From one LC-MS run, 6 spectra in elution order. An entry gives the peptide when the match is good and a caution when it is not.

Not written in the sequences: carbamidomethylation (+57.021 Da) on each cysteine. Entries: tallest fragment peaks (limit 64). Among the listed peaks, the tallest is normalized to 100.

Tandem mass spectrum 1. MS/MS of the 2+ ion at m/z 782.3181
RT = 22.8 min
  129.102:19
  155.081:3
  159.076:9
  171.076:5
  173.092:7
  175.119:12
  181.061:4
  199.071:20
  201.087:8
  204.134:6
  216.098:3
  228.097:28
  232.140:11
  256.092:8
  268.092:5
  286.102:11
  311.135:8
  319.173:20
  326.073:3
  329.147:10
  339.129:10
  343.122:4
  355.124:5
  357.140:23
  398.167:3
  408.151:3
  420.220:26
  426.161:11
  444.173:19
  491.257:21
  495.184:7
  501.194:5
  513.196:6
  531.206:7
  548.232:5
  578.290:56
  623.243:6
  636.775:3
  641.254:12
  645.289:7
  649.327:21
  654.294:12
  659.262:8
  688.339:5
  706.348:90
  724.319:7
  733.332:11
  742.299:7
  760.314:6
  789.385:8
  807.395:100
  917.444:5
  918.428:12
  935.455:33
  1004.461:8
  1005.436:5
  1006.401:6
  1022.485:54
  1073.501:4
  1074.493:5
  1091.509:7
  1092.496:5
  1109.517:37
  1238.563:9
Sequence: TGS(ph)ESSQTGASATSGR, 98%
PTMs: phosphorylation on S3
Formula: C55H95N20O31P
Calculated monoisotopic mass: 1562.6210 Da
Precursor mass error: +0.4 ppm
Protein match: Eukaryotic translation initiation factor 4B (Eif4b, Q8BGD9)
Protein positions: 420-435
Taxon: Mus musculus
Fragment ions:
  129.102:19 = none
  155.081:3 = internal AT-H2O
  159.076:9 = b2
  171.076:5 = none
  173.092:7 = internal AT
  175.119:12 = y1
  181.061:4 = none
  199.071:20 = none
  201.087:8 = none
  204.134:6 = none
  216.098:3 = internal SQ
  228.097:28 = b3-H3PO4
  232.140:11 = y2
  256.092:8 = none
  268.092:5 = none
  286.102:11 = none
  311.135:8 = none
  319.173:20 = y3
  326.073:3 = b3
  329.147:10 = none
  339.129:10 = none
  343.122:4 = none
  355.124:5 = none
  357.140:23 = b4-H3PO4
  398.167:3 = none
  408.151:3 = none
  420.220:26 = y4
  426.161:11 = none
  444.173:19 = b5-H3PO4
  491.257:21 = y5
  495.184:7 = none
  501.194:5 = none
  513.196:6 = none
  531.206:7 = b6-H3PO4
  548.232:5 = none
  578.290:56 = y6
  623.243:6 = none
  636.775:3 = none
  641.254:12 = none
  645.289:7 = none
  649.327:21 = y7
  654.294:12 = y14-H3PO4(2+)
  659.262:8 = b7-H3PO4
  688.339:5 = y8-H2O
  706.348:90 = y8
  724.319:7 = none
  733.332:11 = precursor-H3PO4(2+)
  742.299:7 = none
  760.314:6 = b8-H3PO4
  789.385:8 = y9-H2O
  807.395:100 = y9
  917.444:5 = y10-H2O
  918.428:12 = y10-NH3
  935.455:33 = y10
  1004.461:8 = none
  1005.436:5 = none
  1006.401:6 = none
  1022.485:54 = y11
  1073.501:4 = none
  1074.493:5 = none
  1091.509:7 = y12-H2O
  1092.496:5 = y12-NH3
  1109.517:37 = y12
  1238.563:9 = y13

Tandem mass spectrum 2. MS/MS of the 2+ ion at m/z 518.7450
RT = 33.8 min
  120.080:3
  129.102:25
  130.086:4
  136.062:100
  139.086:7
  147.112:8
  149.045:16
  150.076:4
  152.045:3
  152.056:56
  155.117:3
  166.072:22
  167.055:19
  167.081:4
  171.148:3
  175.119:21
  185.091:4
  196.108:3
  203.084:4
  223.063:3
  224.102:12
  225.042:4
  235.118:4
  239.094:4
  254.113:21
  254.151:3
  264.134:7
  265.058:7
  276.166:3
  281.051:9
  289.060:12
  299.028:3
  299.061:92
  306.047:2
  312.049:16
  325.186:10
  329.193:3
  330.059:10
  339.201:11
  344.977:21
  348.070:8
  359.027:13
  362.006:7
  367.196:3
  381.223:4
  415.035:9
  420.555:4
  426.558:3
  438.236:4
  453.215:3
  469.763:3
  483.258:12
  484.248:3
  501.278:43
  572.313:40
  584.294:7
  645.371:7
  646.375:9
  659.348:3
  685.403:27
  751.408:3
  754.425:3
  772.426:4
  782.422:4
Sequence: S(ph)PSLAPTQR, 99%
PTMs: phosphorylation on S1
Formula: C40H70N13O17P
Calculated monoisotopic mass: 1035.4750 Da
Precursor mass error: +0.4 ppm
Protein match: Tensin-2 (Tns2, Q8CGB6)
Protein positions: 931-939
Taxon: Mus musculus
Fragment ions:
  120.080:3 = none
  129.102:25 = none
  130.086:4 = none
  136.062:100 = none
  139.086:7 = none
  147.112:8 = none
  149.045:16 = none
  150.076:4 = none
  152.045:3 = none
  152.056:56 = none
  155.117:3 = none
  166.072:22 = none
  167.055:19 = none
  167.081:4 = b2-H3PO4
  171.148:3 = none
  175.119:21 = y1
  185.091:4 = none
  196.108:3 = none
  203.084:4 = none
  223.063:3 = none
  224.102:12 = none
  225.042:4 = none
  235.118:4 = none
  239.094:4 = none
  254.113:21 = b3-H3PO4
  254.151:3 = none
  264.134:7 = none
  265.058:7 = b2
  276.166:3 = none
  281.051:9 = none
  289.060:12 = none
  299.028:3 = none
  299.061:92 = none
  306.047:2 = none
  312.049:16 = none
  325.186:10 = none
  329.193:3 = none
  330.059:10 = none
  339.201:11 = none
  344.977:21 = none
  348.070:8 = none
  359.027:13 = none
  362.006:7 = none
  367.196:3 = b4-H3PO4
  381.223:4 = none
  415.035:9 = none
  420.555:4 = none
  426.558:3 = none
  438.236:4 = b5-H3PO4
  453.215:3 = none
  469.763:3 = precursor-H3PO4(2+)
  483.258:12 = none
  484.248:3 = y4-NH3
  501.278:43 = y4
  572.313:40 = y5
  584.294:7 = none
  645.371:7 = none
  646.375:9 = none
  659.348:3 = none
  685.403:27 = y6
  751.408:3 = none
  754.425:3 = y7-H2O
  772.426:4 = y7
  782.422:4 = none

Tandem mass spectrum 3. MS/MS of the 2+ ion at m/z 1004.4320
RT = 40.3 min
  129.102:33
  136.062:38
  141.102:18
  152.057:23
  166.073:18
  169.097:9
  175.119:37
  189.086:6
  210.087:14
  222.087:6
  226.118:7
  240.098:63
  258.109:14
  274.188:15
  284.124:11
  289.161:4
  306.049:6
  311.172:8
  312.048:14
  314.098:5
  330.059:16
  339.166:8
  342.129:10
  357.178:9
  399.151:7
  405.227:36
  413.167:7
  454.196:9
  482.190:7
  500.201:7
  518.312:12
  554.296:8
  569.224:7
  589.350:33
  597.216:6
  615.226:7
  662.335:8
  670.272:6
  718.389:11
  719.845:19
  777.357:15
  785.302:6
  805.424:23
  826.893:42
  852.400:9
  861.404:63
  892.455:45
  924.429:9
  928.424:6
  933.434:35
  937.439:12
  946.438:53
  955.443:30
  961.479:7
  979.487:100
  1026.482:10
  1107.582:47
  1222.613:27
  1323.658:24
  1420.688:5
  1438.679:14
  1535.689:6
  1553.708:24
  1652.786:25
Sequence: STS(ph)VDDTDKSSSEAIMVR, 99%
PTMs: phosphorylation on S3
Formula: C76H131N22O37PS
Calculated monoisotopic mass: 2006.8504 Da
Precursor mass error: -0.5 ppm
Protein match: Cordon-bleu protein-like 1 (Cobll1, Q3UMF0)
Protein positions: 364-381
Taxon: Mus musculus
Fragment ions:
  129.102:33 = none
  136.062:38 = none
  141.102:18 = none
  152.057:23 = none
  166.073:18 = none
  169.097:9 = none
  175.119:37 = y1
  189.086:6 = b2
  210.087:14 = none
  222.087:6 = none
  226.118:7 = none
  240.098:63 = none
  258.109:14 = b3-H3PO4
  274.188:15 = y2
  284.124:11 = none
  289.161:4 = none
  306.049:6 = none
  311.172:8 = none
  312.048:14 = none
  314.098:5 = none
  330.059:16 = none
  339.166:8 = none
  342.129:10 = none
  357.178:9 = b4-H3PO4
  399.151:7 = none
  405.227:36 = y3
  413.167:7 = none
  454.196:9 = none
  482.190:7 = none
  500.201:7 = none
  518.312:12 = y4
  554.296:8 = y10(2+)
  569.224:7 = none
  589.350:33 = y5
  597.216:6 = none
  615.226:7 = none
  662.335:8 = y12(2+)
  670.272:6 = none
  718.389:11 = y6
  719.845:19 = y13(2+)
  777.357:15 = y14(2+)
  785.302:6 = none
  805.424:23 = y7
  826.893:42 = y15(2+)
  852.400:9 = none
  861.404:63 = y16-H3PO4(2+)
  892.455:45 = y8
  924.429:9 = none
  928.424:6 = none
  933.434:35 = none
  937.439:12 = none
  946.438:53 = none
  955.443:30 = precursor-H3PO4(2+)
  961.479:7 = y9-H2O
  979.487:100 = y9
  1026.482:10 = none
  1107.582:47 = y10
  1222.613:27 = y11
  1323.658:24 = y12
  1420.688:5 = y13-H2O
  1438.679:14 = y13
  1535.689:6 = y14-H2O
  1553.708:24 = y14
  1652.786:25 = y15

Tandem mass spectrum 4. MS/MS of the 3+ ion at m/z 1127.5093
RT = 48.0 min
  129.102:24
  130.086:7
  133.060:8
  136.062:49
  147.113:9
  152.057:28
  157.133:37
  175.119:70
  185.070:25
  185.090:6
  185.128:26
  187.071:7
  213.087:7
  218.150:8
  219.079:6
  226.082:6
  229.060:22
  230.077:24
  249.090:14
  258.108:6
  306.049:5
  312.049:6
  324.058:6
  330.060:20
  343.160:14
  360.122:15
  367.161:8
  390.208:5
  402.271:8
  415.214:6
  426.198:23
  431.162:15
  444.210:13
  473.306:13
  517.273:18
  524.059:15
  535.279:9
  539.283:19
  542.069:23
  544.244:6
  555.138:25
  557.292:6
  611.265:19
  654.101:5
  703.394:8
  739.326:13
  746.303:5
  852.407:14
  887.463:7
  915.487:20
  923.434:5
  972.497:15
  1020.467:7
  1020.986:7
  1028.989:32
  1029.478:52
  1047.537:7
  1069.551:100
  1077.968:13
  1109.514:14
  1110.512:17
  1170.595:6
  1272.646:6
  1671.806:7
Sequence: ALETM(ox)AEQTTDVVHS(ph)PSTDTTPGPDTEAALAK, 55% / ALETM(ox)AEQT(ph)TDVVHSPSTDTTPGPDTEAALAK, 15% / ALETM(ox)AEQTT(ph)DVVHSPSTDTTPGPDTEAALAK, 10% / another sequence or form, 20%
The fragments leave the site open.
Protein match: Microtubule-associated protein 4 (Map4, P27546)
Protein positions: 240-271
Taxon: Mus musculus
Fragment ions, assuming the first:
  129.102:24 = y1-H2O
  130.086:7 = y1-NH3
  133.060:8 = none
  136.062:49 = none
  147.113:9 = y1
  152.057:28 = none
  157.133:37 = a2
  175.119:70 = none
  185.070:25 = none
  185.090:6 = none
  185.128:26 = b2
  187.071:7 = none
  213.087:7 = none
  218.150:8 = y2
  219.079:6 = none
  226.082:6 = none
  229.060:22 = none
  230.077:24 = none
  249.090:14 = none
  258.108:6 = none
  306.049:5 = none
  312.049:6 = none
  324.058:6 = none
  330.060:20 = none
  343.160:14 = none
  360.122:15 = none
  367.161:8 = internal PGPD
  390.208:5 = none
  402.271:8 = y4
  415.214:6 = b4
  426.198:23 = none
  431.162:15 = none
  444.210:13 = none
  473.306:13 = y5
  517.273:18 = none
  524.059:15 = none
  535.279:9 = y11(2+)
  539.283:19 = none
  542.069:23 = none
  544.244:6 = b5-H2O
  555.138:25 = none
  557.292:6 = none
  611.265:19 = none
  654.101:5 = none
  703.394:8 = y7
  739.326:13 = none
  746.303:5 = none
  852.407:14 = none
  887.463:7 = none
  915.487:20 = none
  923.434:5 = none
  972.497:15 = y10
  1020.467:7 = none
  1020.986:7 = none
  1028.989:32 = none
  1029.478:52 = none
  1047.537:7 = none
  1069.551:100 = y11
  1077.968:13 = none
  1109.514:14 = none
  1110.512:17 = none
  1170.595:6 = y12
  1272.646:6 = none
  1671.806:7 = y17

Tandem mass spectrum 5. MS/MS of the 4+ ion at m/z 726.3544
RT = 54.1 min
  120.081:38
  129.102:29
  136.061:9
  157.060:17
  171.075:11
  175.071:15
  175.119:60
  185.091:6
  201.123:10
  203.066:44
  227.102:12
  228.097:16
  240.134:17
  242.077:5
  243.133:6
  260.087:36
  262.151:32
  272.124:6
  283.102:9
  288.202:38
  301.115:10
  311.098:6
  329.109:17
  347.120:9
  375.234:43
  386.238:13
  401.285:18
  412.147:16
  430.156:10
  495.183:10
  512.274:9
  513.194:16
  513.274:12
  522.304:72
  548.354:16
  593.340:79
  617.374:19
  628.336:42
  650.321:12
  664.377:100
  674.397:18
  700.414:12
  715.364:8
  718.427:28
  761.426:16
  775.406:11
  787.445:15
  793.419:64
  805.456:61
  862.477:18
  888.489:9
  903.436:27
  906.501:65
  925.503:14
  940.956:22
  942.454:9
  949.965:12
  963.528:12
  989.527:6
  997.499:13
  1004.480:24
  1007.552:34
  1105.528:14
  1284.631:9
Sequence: KEKPELAEPS(ph)HLNGPSSDLEAAFLSR, 40% / KEKPELAEPSHLNGPS(ph)SDLEAAFLSR, 30% / KEKPELAEPSHLNGPSS(ph)DLEAAFLSR, 20%
The fragments leave the site open.
Protein match: Serine/threonine-protein kinase WNK1 (Wnk1, P83741)
Protein positions: 1991-2016
Taxon: Mus musculus
Fragment ions, assuming the first:
  120.081:38 = Imm-F
  129.102:29 = none
  136.061:9 = none
  157.060:17 = internal SS-H2O
  171.075:11 = none
  175.071:15 = internal SS
  175.119:60 = y1
  185.091:6 = internal PS
  201.123:10 = internal LS
  203.066:44 = internal SD
  227.102:12 = internal PE
  228.097:16 = none
  240.134:17 = b2-H2O
  242.077:5 = none
  243.133:6 = internal EL
  260.087:36 = none
  262.151:32 = y2
  272.124:6 = internal PSS
  283.102:9 = none
  288.202:38 = none
  301.115:10 = none
  311.098:6 = none
  329.109:17 = none
  347.120:9 = none
  375.234:43 = y3
  386.238:13 = b3
  401.285:18 = none
  412.147:16 = none
  430.156:10 = none
  495.183:10 = none
  512.274:9 = none
  513.194:16 = none
  513.274:12 = none
  522.304:72 = y4
  548.354:16 = none
  593.340:79 = y5
  617.374:19 = none
  628.336:42 = none
  650.321:12 = none
  664.377:100 = y6
  674.397:18 = none
  700.414:12 = none
  715.364:8 = none
  718.427:28 = none
  761.426:16 = none
  775.406:11 = y7-H2O
  787.445:15 = none
  793.419:64 = y7
  805.456:61 = none
  862.477:18 = none
  888.489:9 = y8-H2O
  903.436:27 = none
  906.501:65 = y8
  925.503:14 = b8
  940.956:22 = none
  942.454:9 = none
  949.965:12 = b18-H3PO4(2+)
  963.528:12 = none
  989.527:6 = none
  997.499:13 = none
  1004.480:24 = none
  1007.552:34 = none
  1105.528:14 = none
  1284.631:9 = none

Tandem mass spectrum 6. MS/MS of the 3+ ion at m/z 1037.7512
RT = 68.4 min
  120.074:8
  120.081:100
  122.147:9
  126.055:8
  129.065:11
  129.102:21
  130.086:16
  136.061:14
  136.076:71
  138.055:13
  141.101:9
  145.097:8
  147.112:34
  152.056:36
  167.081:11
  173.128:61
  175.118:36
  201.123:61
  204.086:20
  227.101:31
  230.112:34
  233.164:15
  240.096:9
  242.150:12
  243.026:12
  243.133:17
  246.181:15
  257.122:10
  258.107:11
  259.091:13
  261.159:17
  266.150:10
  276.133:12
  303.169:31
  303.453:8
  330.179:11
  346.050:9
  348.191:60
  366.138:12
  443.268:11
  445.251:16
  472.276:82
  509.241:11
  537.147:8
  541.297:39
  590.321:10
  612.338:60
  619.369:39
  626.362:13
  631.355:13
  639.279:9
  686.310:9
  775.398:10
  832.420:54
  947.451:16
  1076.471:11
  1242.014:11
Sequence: SLFLEQS(ph)SAGQYTNSDEEDGYAS(ph)PEVK, 25% / SLFLEQSSAGQYTNS(ph)DEEDGYAS(ph)PEVK, 25% / SLFLEQSS(ph)AGQYTNSDEEDGYAS(ph)PEVK, 20% / SLFLEQSSAGQYT(ph)NSDEEDGYAS(ph)PEVK, 10% / another sequence or form, 20%
The fragments leave the site open.
Protein match: RIMS-binding protein 2 (Rimbp2, Q80U40)
Protein positions: 706-732
Taxon: Mus musculus
Fragment ions, assuming the first:
  120.074:8 = none
  120.081:100 = Imm-F
  122.147:9 = none
  126.055:8 = none
  129.065:11 = internal AG
  129.102:21 = y1-H2O
  130.086:16 = y1-NH3
  136.061:14 = none
  136.076:71 = Imm-Y
  138.055:13 = none
  141.101:9 = none
  145.097:8 = none
  147.112:34 = y1
  152.056:36 = none
  167.081:11 = none
  173.128:61 = a2
  175.118:36 = none
  201.123:61 = b2
  204.086:20 = none
  227.101:31 = internal PE
  230.112:34 = internal EQ-CO
  233.164:15 = internal LF-CO
  240.096:9 = internal EQ-H2O
  242.150:12 = none
  243.026:12 = none
  243.133:17 = internal LE
  246.181:15 = y2
  257.122:10 = internal AGQ
  258.107:11 = internal EQ
  259.091:13 = internal EE
  261.159:17 = internal LF
  266.150:10 = none
  276.133:12 = none
  303.169:31 = none
  303.453:8 = none
  330.179:11 = b3-H2O
  346.050:9 = none
  348.191:60 = b3
  366.138:12 = none
  443.268:11 = b4-H2O
  445.251:16 = none
  472.276:82 = y4
  509.241:11 = none
  537.147:8 = none
  541.297:39 = y5-H3PO4
  590.321:10 = b5
  612.338:60 = y6-H3PO4
  619.369:39 = none
  626.362:13 = none
  631.355:13 = none
  639.279:9 = y5
  686.310:9 = none
  775.398:10 = y7-H3PO4
  832.420:54 = y8-H3PO4
  947.451:16 = y9-H3PO4
  1076.471:11 = none
  1242.014:11 = none

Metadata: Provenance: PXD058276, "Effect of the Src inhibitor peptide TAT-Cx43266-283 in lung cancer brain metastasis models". The biological source of the sample is Mus musculus. The study tests whether the Src inhibitor peptide TAT-Cx43266-283 acts against lung cancer brain metastasis, using cancer stem cells from the murine LLC lung cancer line in vitro and as intracranial implants in immunocompetent mice. Phosphoproteomics of cells or brain tumour tissue was used to find signalling pathways changed by the peptide. Lysis in 8 M urea/HEPES with phosphatase inhibitors, reduction with DTT, alkylation with iodoacetamide, immobilized trypsin digestion, AssayMAP Bravo desalting and TiO2 phosphopeptide enrichment; LC-MS/MS on a Q Exactive. Experimental condition: extract: phosphopeptides (titanium dioxide enrichment). The protein sample was treated with trypsin for digestion. For these measurements the instrument was Q Exactive.